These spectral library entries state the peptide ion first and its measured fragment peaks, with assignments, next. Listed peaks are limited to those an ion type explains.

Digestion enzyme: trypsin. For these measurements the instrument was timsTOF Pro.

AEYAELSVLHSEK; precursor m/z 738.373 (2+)
m/z=363.186; ab=13; label=y3
m/z=364.152; ab=23; label=b3
m/z=435.186; ab=35; label=b4
m/z=500.248; ab=50; label=y4
m/z=546.217; ab=15; label=b5-H2O
m/z=556.805; ab=28; label=y10^2
m/z=613.329; ab=65; label=y5
m/z=712.399; ab=11; label=y6
m/z=781.412; ab=8; label=y7-H2O
m/z=799.426; ab=53; label=y7
m/z=845.405; ab=17; label=b8-H2O
m/z=912.510; ab=83; label=y8
m/z=1023.547; ab=28; label=y9-H2O
m/z=1041.554; ab=100; label=y9
m/z=1112.599; ab=5; label=y10
ID confidence: 99%

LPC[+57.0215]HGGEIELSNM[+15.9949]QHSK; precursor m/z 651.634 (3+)
m/z=371.204; ab=23; label=y3
m/z=376.164; ab=18; label=b7^2
m/z=424.189; ab=10; label=y7^2
m/z=497.228; ab=19; label=b9^2
m/z=499.265; ab=9; label=y4
m/z=528.251; ab=8; label=y14^3
m/z=582.296; ab=13; label=y5-CH4SO
m/z=593.279; ab=8; label=y10-NH3^2
m/z=630.304; ab=6; label=precursor-CH4SO^3
m/z=646.299; ab=19; label=y5
m/z=696.338; ab=15; label=y6-CH4SO
m/z=714.332; ab=12; label=y13-H2O^2
m/z=723.326; ab=21; label=a7
m/z=751.319; ab=100; label=b7
m/z=760.339; ab=52; label=y6
m/z=783.349; ab=6; label=b14-NH3^2
m/z=783.376; ab=68; label=y7-CH4SO
m/z=830.357; ab=25; label=y7-NH3
m/z=836.405; ab=33; label=a8
m/z=847.373; ab=84; label=y7
m/z=864.397; ab=32; label=b8
m/z=896.459; ab=16; label=y8-CH4SO
m/z=960.451; ab=52; label=y8
m/z=975.434; ab=8; label=b9-H2O
m/z=993.447; ab=47; label=b9
m/z=1089.501; ab=27; label=y9
m/z=1582.735; ab=23; label=y14
ID confidence: 99%

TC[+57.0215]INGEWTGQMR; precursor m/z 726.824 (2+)
m/z=234.090; ab=2; label=a2
m/z=262.084; ab=6; label=b2
m/z=306.160; ab=3; label=y2
m/z=375.171; ab=10; label=b3
m/z=472.186; ab=3; label=b4-NH3
m/z=489.214; ab=8; label=b4
m/z=491.237; ab=31; label=y4
m/z=518.242; ab=3; label=a5
m/z=529.204; ab=2; label=b5-NH3
m/z=546.239; ab=5; label=b5
m/z=592.288; ab=32; label=y5
m/z=647.285; ab=3; label=a6
m/z=658.244; ab=2; label=b6-NH3
m/z=675.282; ab=3; label=b6
m/z=717.814; ab=5; label=precursor-H2O^2
m/z=778.366; ab=62; label=y6
m/z=907.410; ab=24; label=y7
m/z=962.407; ab=3; label=b8
m/z=964.430; ab=52; label=y8
m/z=1060.465; ab=3; label=y9-H2O
m/z=1061.445; ab=17; label=y9-NH3
m/z=1078.472; ab=100; label=y9
m/z=1191.554; ab=48; label=y10
m/z=1452.634; ab=15; label=precursor
ID confidence: 99%

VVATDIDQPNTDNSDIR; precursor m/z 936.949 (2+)
m/z=288.119; ab=1; label=int(ATD)
m/z=288.205; ab=3; label=y2
m/z=353.221; ab=1; label=b4-H2O
m/z=371.230; ab=6; label=b4
m/z=401.203; ab=5; label=int(ATDI)
m/z=403.231; ab=1; label=y3
m/z=428.180; ab=1; label=int(PNTD)
m/z=445.193; ab=6; label=int(TDID)
m/z=468.243; ab=4; label=b5-H2O
m/z=486.254; ab=13; label=b5
m/z=571.343; ab=7; label=a6
m/z=580.267; ab=2; label=y10^2
m/z=581.326; ab=2; label=b6-H2O
m/z=599.336; ab=18; label=b6
m/z=604.306; ab=15; label=y5
m/z=629.273; ab=2; label=y11-NH3^2
m/z=696.351; ab=2; label=b7-H2O
m/z=714.366; ab=17; label=b7
m/z=719.330; ab=8; label=y6
m/z=814.428; ab=5; label=a8
m/z=820.379; ab=6; label=y7
m/z=824.412; ab=5; label=b8-H2O
m/z=842.424; ab=29; label=b8
m/z=934.424; ab=5; label=y8
m/z=1014.444; ab=6; label=y9-NH3
m/z=1031.473; ab=100; label=y9
m/z=1053.525; ab=3; label=b10
m/z=1141.531; ab=2; label=y10-H2O
m/z=1142.516; ab=7; label=y10-NH3
m/z=1154.575; ab=1; label=b11
m/z=1159.532; ab=15; label=y10
m/z=1257.538; ab=4; label=y11-NH3
m/z=1269.598; ab=2; label=b12
m/z=1274.558; ab=31; label=y11
m/z=1387.642; ab=8; label=y12
m/z=1502.664; ab=4; label=y13
m/z=1603.718; ab=17; label=y14
m/z=1656.748; ab=7; label=y15-H2O
m/z=1674.763; ab=16; label=y15
m/z=1773.841; ab=3; label=y16
m/z=1872.896; ab=67; label=precursor
ID confidence: 99%